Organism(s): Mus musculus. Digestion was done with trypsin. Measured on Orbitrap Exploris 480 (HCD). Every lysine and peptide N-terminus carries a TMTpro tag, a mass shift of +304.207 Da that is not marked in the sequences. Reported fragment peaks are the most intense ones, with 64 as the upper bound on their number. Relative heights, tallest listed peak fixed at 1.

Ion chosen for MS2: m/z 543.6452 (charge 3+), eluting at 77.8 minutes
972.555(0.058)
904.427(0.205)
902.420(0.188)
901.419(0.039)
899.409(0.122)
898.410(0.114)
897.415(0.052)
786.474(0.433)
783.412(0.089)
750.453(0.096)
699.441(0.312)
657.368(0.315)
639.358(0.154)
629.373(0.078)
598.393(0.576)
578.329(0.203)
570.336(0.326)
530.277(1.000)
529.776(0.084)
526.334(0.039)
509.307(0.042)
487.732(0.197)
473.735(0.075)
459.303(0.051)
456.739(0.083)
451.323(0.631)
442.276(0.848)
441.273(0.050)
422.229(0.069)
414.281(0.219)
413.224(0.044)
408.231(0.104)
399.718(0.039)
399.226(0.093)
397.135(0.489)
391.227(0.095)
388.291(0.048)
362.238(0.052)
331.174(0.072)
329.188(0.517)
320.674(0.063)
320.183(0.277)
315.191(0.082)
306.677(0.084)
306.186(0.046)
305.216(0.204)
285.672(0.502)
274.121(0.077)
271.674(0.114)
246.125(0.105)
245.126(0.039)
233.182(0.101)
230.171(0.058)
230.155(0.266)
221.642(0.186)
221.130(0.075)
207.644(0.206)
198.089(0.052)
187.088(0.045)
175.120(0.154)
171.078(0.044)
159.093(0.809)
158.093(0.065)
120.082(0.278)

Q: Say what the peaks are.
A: 120.082 (immonium F); 159.093 (immonium W); 221.642 (b1++); 246.125 (int. SW-CO); 274.121 (int. SW); 285.672 (b2++); 305.216 (cleaved tag); 320.183 (b3-H2O++); 320.674 (b3-NH3++); 329.188 (b3++); 413.224 (b4-H2O++); 414.281 (a1); 422.229 (b4++); 442.276 (b1); 451.323 (y1); 456.739 (b5-H2O++); 570.336 (b2); 598.393 (y2); 629.373 (a3); 639.358 (b3-H2O); 657.368 (b3); 699.441 (y3); 786.474 (y4); 972.555 (y5)

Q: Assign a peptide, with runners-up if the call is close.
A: HQSWSTFK
Posterior probability: 0.99

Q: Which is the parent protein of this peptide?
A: Adhesion G protein-coupled receptor B2 (Adgrb2, Q8CGM1), residues 1517 to 1524.

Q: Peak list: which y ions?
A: y1, y2, y3, y4 and y5.

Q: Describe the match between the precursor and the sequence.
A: By calculation the m/z is 543.6395, which means an error of +10.4 ppm.